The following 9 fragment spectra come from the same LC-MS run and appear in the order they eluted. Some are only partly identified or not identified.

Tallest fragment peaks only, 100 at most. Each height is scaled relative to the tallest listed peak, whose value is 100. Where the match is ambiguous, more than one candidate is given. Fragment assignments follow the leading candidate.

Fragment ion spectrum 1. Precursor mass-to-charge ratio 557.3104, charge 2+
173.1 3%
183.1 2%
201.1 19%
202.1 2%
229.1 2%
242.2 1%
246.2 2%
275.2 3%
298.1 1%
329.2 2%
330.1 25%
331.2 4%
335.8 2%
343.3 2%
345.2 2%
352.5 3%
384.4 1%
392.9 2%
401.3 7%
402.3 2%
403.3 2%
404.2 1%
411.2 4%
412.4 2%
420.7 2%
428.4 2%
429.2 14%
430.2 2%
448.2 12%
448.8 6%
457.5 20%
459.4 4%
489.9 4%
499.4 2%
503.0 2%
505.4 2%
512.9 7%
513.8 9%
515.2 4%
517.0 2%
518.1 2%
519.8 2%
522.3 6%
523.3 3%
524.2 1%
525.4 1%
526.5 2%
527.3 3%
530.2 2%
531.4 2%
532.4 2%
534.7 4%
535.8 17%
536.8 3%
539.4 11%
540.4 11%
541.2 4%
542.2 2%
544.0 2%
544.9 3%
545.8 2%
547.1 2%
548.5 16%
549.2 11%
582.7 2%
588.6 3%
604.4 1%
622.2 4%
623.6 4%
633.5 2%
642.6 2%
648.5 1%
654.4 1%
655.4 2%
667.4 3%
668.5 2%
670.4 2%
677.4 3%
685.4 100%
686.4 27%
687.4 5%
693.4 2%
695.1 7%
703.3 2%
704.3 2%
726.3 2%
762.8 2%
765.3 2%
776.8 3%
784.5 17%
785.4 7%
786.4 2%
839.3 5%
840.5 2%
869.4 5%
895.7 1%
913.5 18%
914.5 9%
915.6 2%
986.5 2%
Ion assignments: a2 at 173.1; b2 at 201.1; y2 at 275.2; b3 at 330.1; y6++ at 343.3; a4 at 401.3; b4-H2O at 411.2; b4 at 429.2; b4 13C at 430.2; y8++ at 457.5; y4 at 459.4; p-H2O++ at 548.5; p-NH3++ at 549.2; y6-H2O at 667.4; y6-H2O 13C at 668.5; y6 at 685.4; y6 13C at 686.4; y7 at 784.5; y7 13C at 785.4; b8 at 839.3; b8 13C at 840.5; y8 at 913.5; y8 13C at 914.5
Possible identities:
- AQ[+0.9840]EVPEAIKK: very strong, 98%
Precursor error: -1.3 ppm | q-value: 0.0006 | Order not shown by the fragments: A1-Q2, P5-E6, A7-I8

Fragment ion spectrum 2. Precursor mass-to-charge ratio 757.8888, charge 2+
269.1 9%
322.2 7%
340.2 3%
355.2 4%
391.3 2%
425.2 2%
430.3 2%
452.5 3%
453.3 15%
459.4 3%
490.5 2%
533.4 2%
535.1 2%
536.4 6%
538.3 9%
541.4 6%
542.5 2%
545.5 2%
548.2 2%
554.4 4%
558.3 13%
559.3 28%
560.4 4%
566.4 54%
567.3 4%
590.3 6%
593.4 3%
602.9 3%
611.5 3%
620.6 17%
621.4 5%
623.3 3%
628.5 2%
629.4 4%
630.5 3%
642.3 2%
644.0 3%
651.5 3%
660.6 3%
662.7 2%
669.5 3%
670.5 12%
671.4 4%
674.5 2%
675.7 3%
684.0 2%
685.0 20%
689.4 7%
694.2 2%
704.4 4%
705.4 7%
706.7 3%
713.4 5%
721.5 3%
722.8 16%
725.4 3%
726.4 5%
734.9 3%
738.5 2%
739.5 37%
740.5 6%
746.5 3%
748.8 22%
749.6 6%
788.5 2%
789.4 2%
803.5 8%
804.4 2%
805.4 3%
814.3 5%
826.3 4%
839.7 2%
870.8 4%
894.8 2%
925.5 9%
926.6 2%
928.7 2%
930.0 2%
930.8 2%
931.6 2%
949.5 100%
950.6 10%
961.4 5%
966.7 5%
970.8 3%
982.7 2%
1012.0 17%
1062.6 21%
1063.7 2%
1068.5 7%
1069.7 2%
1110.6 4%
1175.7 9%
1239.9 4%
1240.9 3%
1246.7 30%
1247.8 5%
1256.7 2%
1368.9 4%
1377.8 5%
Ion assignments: b2 at 269.1; b3-H2O at 322.2; b3 at 340.2; a4 at 425.2; b4 at 453.3; a5 at 538.3; b5 at 566.4; b5 13C at 567.3; y4 at 590.3; b10++ at 620.6; b11++ at 685.0; y5 at 689.4; p-H2O++ at 748.8; b8 at 925.5; b8 13C at 926.6; y7-H2O at 931.6; y7 at 949.5; y7 13C at 950.6; y8 at 1062.6; y8 13C at 1063.7; b9 at 1110.6; y9 at 1175.7; y10 at 1246.7; y10 13C at 1247.8; y11 at 1377.8
Possible identities:
- HMALLPYVK[+57.0215]EEQ: moderate, 70%

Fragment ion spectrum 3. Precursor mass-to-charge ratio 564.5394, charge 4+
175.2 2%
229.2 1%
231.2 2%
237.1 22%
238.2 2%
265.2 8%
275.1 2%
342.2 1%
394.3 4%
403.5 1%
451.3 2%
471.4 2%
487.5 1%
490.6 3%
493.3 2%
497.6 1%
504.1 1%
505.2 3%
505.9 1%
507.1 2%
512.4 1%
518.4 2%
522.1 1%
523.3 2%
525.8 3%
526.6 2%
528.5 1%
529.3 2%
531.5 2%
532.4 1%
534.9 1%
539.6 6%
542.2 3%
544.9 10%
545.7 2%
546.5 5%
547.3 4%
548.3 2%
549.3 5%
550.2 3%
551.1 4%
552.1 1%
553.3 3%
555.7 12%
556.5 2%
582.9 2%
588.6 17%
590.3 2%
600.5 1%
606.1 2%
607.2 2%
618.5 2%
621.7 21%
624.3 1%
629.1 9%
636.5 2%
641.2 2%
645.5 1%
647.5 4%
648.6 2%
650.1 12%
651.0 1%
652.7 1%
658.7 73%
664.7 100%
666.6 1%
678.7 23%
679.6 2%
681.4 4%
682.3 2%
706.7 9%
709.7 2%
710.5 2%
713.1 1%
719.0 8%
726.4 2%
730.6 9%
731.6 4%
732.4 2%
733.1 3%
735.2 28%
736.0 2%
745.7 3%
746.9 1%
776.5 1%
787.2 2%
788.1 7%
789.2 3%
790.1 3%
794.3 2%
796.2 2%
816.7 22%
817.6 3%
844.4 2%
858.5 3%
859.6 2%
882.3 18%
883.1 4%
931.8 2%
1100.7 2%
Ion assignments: a2 at 237.1; b2 at 265.2; y13+++ at 544.9; y9++ at 551.1; y14+++ at 588.6; y15+++ at 621.7; y10++ at 629.1; y5 at 647.5; y5 13C at 648.6; y16-H2O+++ at 658.7; y16+++ at 664.7; y11++ at 678.7; y17+++ at 719.0; y12++ at 735.2; b6 at 787.2; y13++ at 816.7; y14++ or b7-H2O at 882.3
Possible identities:
- TYEVMYIVRPNIEEDAK[+57.0215]K: very weak, 25%
- TYEVMYIVRPNIE[+57.0215]EDAKK: very weak, 20%
- TYEVMYIVRPNIEED[+57.0215]AKK: very weak, 10%
- TYEVMYIVRPNIEE[+57.0215]DAKK: very weak, 10%
The fragments leave the site open.

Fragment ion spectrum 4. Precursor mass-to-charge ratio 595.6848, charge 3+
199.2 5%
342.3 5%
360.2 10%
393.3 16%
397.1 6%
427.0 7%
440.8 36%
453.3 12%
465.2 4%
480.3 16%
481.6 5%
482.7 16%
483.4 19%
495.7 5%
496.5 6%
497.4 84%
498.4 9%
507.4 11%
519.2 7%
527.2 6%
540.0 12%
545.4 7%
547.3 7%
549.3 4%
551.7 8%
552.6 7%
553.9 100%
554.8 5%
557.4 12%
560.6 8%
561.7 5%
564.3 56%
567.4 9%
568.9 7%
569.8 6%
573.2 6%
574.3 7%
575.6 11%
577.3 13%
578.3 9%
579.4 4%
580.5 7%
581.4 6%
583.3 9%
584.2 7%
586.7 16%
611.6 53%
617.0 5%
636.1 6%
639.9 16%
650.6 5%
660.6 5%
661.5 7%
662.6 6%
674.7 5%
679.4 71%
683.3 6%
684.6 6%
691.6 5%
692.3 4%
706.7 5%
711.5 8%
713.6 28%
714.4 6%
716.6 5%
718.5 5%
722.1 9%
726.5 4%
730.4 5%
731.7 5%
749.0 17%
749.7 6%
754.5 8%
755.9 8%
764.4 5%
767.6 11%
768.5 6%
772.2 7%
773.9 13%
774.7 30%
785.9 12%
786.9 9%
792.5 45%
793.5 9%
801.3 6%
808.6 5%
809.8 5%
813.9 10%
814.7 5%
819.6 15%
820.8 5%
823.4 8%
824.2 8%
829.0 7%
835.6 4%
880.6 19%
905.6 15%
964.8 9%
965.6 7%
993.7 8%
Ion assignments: y3 at 360.2; b8++ at 440.8; y8++ at 453.3; b9++ at 497.4; y4 at 507.4; b10++ at 553.9; y10-H2O++ at 557.4; y5 at 564.3; b5 at 583.3; b11++ at 611.6; b12++ at 639.9; y6 at 679.4; b13++ at 713.6; b14++ at 749.0; b7 at 767.6; b7 13C at 768.5; y7 at 792.5; y7 13C at 793.5; b8 at 880.6; y8 at 905.6; b9 at 993.7
Possible identities:
- [+57.0215]-AKKPTALIILDGFANR: very weak, 35%
- AKK[+57.0215]PTALIILDGFANR: very weak, 20%
- AK[+57.0215]KPTALIILDGFANR: very weak, 5%
The fragments leave the site open.

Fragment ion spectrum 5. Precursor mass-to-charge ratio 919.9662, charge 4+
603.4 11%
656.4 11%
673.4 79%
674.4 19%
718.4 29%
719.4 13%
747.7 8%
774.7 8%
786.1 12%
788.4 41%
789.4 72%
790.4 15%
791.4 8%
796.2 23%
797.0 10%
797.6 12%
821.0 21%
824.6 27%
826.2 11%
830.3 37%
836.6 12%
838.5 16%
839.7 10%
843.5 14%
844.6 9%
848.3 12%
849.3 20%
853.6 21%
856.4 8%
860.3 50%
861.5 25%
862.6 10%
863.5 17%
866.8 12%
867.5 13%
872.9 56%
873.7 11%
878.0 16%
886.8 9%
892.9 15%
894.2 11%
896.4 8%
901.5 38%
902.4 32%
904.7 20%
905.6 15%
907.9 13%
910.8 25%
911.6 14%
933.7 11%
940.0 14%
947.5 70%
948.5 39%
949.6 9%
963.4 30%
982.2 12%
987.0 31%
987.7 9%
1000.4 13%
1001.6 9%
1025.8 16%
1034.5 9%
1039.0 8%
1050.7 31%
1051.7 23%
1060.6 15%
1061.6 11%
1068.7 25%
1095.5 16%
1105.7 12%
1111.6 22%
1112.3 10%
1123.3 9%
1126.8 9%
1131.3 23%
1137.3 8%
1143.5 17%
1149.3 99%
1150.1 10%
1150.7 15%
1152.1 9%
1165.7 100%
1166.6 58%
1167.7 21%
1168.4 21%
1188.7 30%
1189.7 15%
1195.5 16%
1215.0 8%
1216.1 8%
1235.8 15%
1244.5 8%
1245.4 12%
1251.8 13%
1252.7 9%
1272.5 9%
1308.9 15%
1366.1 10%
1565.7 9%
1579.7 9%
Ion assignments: y5 at 603.4; y6 at 718.4; y6 13C at 719.4; y7 at 789.4; y7 13C at 790.4; b14++ at 797.0; b8 at 849.3; y8 at 860.3; y9 at 947.5; y9 13C at 948.5; b9 at 963.4; b10 at 1050.7; b10 13C at 1051.7; y10 at 1060.6; y10 13C at 1061.6; b32+++ at 1149.3; y12 at 1188.7; y12 13C at 1189.7; b21++ at 1195.5; b22++ at 1245.4; b25++ at 1366.1
Possible identities:
- VAVEALHENSQK[+58.0055]VENKNEIAQVGAISAADEEIGR: weak, 50%
- VAVEALHENSQKVENK[+58.0055]NEIAQVGAISAADEEIGR: very weak, 15%
The fragments leave the site open.

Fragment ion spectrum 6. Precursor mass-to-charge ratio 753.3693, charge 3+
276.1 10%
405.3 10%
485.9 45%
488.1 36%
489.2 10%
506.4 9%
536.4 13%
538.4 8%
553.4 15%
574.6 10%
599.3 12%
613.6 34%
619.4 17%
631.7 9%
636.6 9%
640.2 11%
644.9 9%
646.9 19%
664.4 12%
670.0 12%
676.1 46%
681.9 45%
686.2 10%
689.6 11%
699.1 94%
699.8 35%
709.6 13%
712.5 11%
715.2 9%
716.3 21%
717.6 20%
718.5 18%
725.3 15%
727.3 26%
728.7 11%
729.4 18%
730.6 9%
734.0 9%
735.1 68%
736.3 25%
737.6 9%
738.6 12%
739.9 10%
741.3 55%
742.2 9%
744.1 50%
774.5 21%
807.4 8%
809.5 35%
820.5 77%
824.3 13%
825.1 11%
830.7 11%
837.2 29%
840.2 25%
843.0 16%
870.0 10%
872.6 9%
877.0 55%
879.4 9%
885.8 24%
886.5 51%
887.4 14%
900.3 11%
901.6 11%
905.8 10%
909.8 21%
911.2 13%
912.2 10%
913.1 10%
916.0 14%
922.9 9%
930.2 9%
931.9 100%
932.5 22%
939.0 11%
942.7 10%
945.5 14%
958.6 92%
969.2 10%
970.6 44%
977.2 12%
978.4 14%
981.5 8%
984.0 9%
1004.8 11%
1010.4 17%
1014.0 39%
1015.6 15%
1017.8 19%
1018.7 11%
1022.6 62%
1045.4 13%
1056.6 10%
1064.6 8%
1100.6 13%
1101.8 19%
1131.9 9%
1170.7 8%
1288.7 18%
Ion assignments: y10++ at 536.4; b5 at 619.4; b12++ at 644.9; y6 at 717.6; y14++ at 727.3; y7 at 774.5; y16++ at 820.5; y17++ at 877.0; b18++ at 942.7; y18++ at 958.6; y9 at 970.6; b9-H2O at 981.5; y19++ at 1022.6; b20++ at 1056.6; b10 at 1100.6; b12 at 1288.7
Possible identities:
- DVQYLN[+0.9840]AHGTSTPVGDLNEVK: strong, 95%
Precursor error: -0.1 ppm | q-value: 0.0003 | Order not shown by the fragments: D1-V2, N6-A7, H8-T10, P13-V14, D16-N18, E19-V20

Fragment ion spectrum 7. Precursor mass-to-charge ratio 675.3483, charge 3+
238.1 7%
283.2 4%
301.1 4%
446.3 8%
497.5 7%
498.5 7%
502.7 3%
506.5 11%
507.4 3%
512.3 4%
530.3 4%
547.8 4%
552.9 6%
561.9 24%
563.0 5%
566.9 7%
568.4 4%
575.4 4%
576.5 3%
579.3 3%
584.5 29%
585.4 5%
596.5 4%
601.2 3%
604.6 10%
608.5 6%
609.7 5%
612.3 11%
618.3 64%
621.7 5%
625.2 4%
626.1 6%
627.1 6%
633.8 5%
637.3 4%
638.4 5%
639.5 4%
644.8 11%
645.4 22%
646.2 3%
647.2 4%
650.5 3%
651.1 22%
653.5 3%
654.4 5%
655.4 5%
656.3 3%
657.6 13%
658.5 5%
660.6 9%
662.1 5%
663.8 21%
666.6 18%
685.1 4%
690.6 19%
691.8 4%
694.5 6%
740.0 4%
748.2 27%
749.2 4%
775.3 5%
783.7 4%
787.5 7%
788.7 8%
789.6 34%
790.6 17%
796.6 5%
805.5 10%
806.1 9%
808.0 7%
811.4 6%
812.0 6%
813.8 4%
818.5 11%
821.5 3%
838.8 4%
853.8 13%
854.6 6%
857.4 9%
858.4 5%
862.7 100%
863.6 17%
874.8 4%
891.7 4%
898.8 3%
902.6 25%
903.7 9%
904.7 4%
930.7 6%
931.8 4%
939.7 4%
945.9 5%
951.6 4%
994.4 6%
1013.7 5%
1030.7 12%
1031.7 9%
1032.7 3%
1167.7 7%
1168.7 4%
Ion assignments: b2 at 301.1; y4 at 446.3; b4 at 530.3; b9++ at 561.9; y10++ at 584.5; b10++ or y16+++ at 618.3; b5 at 645.4; b5 13C at 646.2; y12++ at 690.6; y13++ at 748.2; y7 at 789.6; y7 13C at 790.6; y14++ at 805.5; b14++ at 818.5; b7 at 857.4; b7 13C at 858.4; y15++ at 862.7; y8 at 902.6; y8 13C at 903.7; y9 at 1030.7; y9 13C at 1031.7; y10 at 1167.7; y10 13C at 1168.7
Possible identities:
- [+57.0215]-DKNDDIVHQILTEGLEK: weak, 50%
- DK[+57.0215]NDDIVHQILTEGLEK: very weak, 20%
- D[+57.0215]KNDDIVHQILTEGLEK: very weak, 5%
The fragments leave the site open.

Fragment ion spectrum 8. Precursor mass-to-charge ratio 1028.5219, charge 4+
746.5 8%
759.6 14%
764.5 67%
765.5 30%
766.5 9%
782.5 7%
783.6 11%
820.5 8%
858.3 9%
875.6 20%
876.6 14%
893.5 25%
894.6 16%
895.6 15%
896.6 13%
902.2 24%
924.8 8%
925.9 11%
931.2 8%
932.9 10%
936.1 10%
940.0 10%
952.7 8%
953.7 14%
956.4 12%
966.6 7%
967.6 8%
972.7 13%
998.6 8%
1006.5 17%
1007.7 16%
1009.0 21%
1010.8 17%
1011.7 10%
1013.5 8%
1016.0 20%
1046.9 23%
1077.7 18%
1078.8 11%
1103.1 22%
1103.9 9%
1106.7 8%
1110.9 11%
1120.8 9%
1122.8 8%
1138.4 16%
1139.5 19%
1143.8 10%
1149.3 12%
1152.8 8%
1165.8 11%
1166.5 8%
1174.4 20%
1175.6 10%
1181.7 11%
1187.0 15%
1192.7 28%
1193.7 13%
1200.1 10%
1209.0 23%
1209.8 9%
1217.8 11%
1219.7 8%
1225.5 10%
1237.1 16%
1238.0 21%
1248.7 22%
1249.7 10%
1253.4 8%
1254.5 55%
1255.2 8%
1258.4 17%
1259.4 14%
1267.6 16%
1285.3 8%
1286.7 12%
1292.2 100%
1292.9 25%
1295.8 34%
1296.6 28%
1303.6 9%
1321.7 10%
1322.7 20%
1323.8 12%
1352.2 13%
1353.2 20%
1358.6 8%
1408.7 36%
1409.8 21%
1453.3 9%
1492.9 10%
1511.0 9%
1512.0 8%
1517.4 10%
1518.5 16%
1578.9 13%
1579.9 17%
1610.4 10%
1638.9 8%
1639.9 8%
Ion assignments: y6-H2O at 746.5; y6 at 764.5; y6 13C at 765.5; b7 at 782.5; y7 at 893.5; y7 13C at 894.6; b9 at 966.6; y8 at 1006.5; y9 at 1077.7; y9 13C at 1078.8; b20++ at 1103.1; b22++ at 1174.4; y10 at 1192.7; y10 13C at 1193.7; b23++ at 1217.8; y23++ at 1237.1; y35+++ at 1254.5; b25++ at 1295.8; y11 at 1321.7; y12 at 1408.7; y12 13C at 1409.8; y14 at 1578.9; b15 at 1638.9; b15 13C at 1639.9
Possible identities:
- THLSDLDIAN[+0.9840]QSTLQPIKDIAASVGISEDALEPYGHYK: weak, 50%
- THLSDLDIANQ[+0.9840]STLQPIKDIAASVGISEDALEPYGHYK: very weak, 30%
- THLSDLDIANQSTLQ[+0.9840]PIKDIAASVGISEDALEPYGHYK: very weak, 10%
The fragments leave the site open.

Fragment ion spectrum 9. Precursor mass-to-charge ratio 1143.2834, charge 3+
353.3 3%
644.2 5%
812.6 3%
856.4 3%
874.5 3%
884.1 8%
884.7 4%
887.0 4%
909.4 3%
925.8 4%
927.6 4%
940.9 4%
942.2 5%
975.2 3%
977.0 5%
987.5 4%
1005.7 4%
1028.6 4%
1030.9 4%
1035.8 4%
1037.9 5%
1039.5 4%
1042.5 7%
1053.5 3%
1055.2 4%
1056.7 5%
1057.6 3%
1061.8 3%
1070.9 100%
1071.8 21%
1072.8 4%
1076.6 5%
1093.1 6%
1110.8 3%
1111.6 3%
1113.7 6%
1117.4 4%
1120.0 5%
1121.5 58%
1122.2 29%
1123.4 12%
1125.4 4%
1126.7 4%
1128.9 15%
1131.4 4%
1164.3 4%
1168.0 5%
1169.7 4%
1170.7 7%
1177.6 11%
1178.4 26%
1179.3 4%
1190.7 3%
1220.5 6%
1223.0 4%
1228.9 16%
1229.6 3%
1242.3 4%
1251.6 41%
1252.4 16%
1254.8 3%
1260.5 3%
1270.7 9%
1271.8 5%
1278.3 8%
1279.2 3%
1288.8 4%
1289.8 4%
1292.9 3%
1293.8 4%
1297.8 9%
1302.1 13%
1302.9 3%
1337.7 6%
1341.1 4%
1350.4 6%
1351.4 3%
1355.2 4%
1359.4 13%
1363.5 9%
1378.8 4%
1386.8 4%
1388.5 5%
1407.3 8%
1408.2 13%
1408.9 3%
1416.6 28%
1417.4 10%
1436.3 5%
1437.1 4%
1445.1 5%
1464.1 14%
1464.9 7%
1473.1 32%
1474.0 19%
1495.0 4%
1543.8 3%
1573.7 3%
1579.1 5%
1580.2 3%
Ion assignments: b4-H2O at 353.3; y7 at 812.6; y17++ at 884.1; b9 at 927.6; y20++ at 1070.9; y21++ at 1121.5; y22++ at 1177.6; y23++ at 1251.6; b12-H2O at 1270.7; b12-H2O 13C at 1271.8; b12 at 1288.8; b12 13C at 1289.8; y12 at 1297.8; y24++ at 1302.1; y26++ at 1416.6; y27++ at 1473.1
Possible identities:
- GLLSIIDNTFLTPYLSTPLAEGADIVLH[+57.0215]SATK: very weak, 25%
- GLLSIIDNTFLTPYLSTPLAE[+57.0215]GADIVLHSATK: very weak, 5%
The fragments leave the site open.

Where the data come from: The sample was prepared from Staphylococcus aureus subsp. aureus str. Newman. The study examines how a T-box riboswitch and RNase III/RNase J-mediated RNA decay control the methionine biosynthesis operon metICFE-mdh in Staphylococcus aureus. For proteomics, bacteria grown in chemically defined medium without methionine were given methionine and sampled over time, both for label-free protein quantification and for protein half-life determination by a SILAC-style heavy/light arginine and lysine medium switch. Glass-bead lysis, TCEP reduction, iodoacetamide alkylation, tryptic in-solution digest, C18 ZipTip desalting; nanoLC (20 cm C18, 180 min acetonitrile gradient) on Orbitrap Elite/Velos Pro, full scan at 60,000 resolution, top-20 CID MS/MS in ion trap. Recorded for this sample: strain: Newman; material: cells; medium: chemically defined medium without methionine; treatment: methionine addition after methionine deprivation; dose: 10 mM methionine; time: 240 min after methionine addition; method: Orbitrap Elite, label-free. The digest was prepared with trypsin. MS2 fragmentation method: CID. Expect fragment mass errors of up to 0.5 m/z.